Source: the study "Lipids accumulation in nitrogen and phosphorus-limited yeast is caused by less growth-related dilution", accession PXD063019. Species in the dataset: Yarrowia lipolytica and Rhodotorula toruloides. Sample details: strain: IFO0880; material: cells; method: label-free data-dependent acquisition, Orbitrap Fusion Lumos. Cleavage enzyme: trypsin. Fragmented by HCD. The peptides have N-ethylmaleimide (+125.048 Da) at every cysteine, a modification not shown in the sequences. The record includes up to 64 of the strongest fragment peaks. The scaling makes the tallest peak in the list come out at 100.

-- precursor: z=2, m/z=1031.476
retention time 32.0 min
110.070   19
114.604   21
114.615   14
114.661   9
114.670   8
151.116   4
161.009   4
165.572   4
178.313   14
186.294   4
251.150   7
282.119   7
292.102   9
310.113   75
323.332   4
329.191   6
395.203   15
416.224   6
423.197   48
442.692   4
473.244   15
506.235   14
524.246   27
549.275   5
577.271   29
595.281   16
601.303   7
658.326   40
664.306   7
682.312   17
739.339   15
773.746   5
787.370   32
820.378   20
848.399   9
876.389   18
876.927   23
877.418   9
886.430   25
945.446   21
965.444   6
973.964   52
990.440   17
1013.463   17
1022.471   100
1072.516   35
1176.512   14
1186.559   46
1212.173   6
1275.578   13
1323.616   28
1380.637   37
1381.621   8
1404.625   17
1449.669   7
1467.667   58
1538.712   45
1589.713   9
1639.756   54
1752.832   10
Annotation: imm H 110.070; int. HL 251.150; a3 282.119; b3-H2O 292.102; b3 310.113; y3 329.191; a4 395.203; y4 416.224; b4 423.197; y5 473.244; b5-H2O 506.235; b5 524.246; b6-H2O 577.271; b6 595.281; y6 601.303; y7 658.326; b7-H2O 664.306; b7 682.312; b8 739.339; y8 787.370; y16++ 820.378; a9 848.399; b9 876.389; y17++ 876.927; y9 886.430; y18++ 945.446; y19-NH3++ 965.444; y19++ 973.964; b10 990.440; p-H2O++ 1022.471; y10 1072.516; b11 1176.512; y11 1186.559; b12 1275.578; y12 1323.616; y13 1380.637; b13 1404.625; y14-H2O 1449.669; y14 1467.667; y15 1538.712; b15 1589.713; y16 1639.756; y17 1752.832
Shortlist: {"DGHLTASGHNWVEGQGSGPR": 0.99}
Calculated monoisotopic mass: 2060.9413 Da | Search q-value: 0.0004 | Neutral mass: 2060.937 Da | Order taken from the database: G18-R20